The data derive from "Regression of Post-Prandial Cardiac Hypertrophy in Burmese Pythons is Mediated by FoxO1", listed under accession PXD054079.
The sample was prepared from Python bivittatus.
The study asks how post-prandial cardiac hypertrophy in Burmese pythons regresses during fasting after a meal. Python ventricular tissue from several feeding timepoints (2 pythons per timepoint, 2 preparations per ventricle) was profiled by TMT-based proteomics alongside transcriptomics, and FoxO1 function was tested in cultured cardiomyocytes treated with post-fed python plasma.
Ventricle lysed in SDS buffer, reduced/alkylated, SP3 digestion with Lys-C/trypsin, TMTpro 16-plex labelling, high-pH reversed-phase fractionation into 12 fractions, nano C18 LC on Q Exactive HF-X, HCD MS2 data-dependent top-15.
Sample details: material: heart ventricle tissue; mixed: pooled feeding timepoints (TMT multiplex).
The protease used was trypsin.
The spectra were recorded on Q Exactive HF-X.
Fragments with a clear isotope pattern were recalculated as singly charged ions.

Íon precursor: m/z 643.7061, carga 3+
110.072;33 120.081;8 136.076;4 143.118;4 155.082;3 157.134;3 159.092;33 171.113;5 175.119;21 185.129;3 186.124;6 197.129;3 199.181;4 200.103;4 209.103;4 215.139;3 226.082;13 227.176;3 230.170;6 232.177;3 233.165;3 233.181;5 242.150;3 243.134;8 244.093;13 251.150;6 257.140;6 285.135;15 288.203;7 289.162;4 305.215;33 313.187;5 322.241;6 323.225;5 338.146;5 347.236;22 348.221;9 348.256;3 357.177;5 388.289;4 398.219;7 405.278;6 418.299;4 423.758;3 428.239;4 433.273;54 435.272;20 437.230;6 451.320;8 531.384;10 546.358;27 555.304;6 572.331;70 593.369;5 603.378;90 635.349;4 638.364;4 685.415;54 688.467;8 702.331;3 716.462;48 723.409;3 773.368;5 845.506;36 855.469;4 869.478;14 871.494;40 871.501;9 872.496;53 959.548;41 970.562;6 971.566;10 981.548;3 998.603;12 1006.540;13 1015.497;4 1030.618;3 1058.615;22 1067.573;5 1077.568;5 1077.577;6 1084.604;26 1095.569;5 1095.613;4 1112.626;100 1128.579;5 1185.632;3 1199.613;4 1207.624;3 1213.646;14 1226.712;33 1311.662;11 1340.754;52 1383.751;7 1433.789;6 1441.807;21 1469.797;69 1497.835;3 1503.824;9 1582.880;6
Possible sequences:
1) (tmtpro)-QIGLENVWLHFIR | 0.99
Chemical formula: C85[13C]7H142N22[15N]2O21 | Theoretical neutral mass: 1928.0957 Da | Error: +0.4 ppm | Explained intensity: 61% | Protein: procollagen-lysine 5-dioxygenase (PLOD2, A0A9F5J3G8) | Location: 638-650 | Order not shown by the fragments: none
Assignments:
ion	m/z
y1+ +R	175.119
y2+ +I	288.203
y3+ +F	435.272
y4+ +H	572.331
y5+ +L	685.415
y6+ +W	871.494
y7+ +V	970.562
y8+ +N	1084.604
y9+ +E	1213.646
y11+ +GL	1383.751
b1+ +(tmtpro)-Q	433.273
b2+ +I	546.358
b3+ +G	603.378
b4+ +L	716.462
b5+ +E	845.506
b6+ +N	959.548
b7+ +V	1058.615
y4-NH3+	555.304
y8-NH3+	1067.573
b9-NH3+	1340.754
b12-NH3++	869.478
a1+	405.278
a4+	688.467
a7+	1030.618
IG-CO internal	143.118
IG internal	171.113
LE-CO internal	215.139
EN-H2O internal	226.082
LE internal	243.134
EN internal	244.093
LH internal	251.150
HF-CO internal	257.140
HF internal	285.135
LEN internal	357.177
LHF internal	398.219
WLH internal	437.230
immonium H	110.072
immonium F	120.081
immonium W	159.092
cleaved tag	305.215